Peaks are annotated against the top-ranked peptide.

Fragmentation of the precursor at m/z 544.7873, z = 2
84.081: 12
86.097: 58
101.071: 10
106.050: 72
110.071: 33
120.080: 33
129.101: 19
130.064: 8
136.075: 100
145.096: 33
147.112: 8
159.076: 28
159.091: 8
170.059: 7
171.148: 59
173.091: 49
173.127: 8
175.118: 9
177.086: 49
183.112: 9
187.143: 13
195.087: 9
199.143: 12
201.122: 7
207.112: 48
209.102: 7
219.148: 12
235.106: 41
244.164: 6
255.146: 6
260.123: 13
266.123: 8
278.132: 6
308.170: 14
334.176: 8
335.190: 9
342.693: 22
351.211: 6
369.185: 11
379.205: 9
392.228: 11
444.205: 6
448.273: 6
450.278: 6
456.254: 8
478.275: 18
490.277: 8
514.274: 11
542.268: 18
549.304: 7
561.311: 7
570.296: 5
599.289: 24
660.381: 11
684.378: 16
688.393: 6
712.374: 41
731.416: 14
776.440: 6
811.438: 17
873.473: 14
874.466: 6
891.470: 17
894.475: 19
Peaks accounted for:
y1+ +S 106.050
y2+ +A 177.086
y3+ +T 278.132
y5+ +LV 490.277
y7++ +HG 342.693
b2+ +YA 235.106
b3+ +V 334.176
b5+ +AH 542.268
b6+ +G 599.289
b7+ +L 712.374
b8+ +V 811.438
y2-H2O+ 159.076
y3-H2O+ 260.123
b9-H2O+ 894.475
a2+ 207.112
a5+ 514.274
a7+ 684.378
internal TA-CO 145.096
internal TA 173.091
internal VT-CO 173.127
internal VT-H2O 183.112
internal HG 195.087
internal VT 201.122
internal AH 209.102
internal AHG 266.123
internal VAH 308.170
internal AVAH 379.205
immonium L/I 86.097
immonium H 110.071
immonium Y 136.075
Peptide call: YAVAHGLVTAS
Assignment confidence: confident, 99%
Explained intensity: 67%
Bonds covered: 9 of 10
Protein: Response regulator, LuxR family (NITMOv2_4038, A0A0K2GIJ7)
Position in protein: 204-214
Measured neutral mass: 1087.560 Da

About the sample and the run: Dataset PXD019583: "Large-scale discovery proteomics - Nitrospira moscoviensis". Derived from Nitrospira moscoviensis. Protease: trypsin. Spectra were acquired on Q Exactive.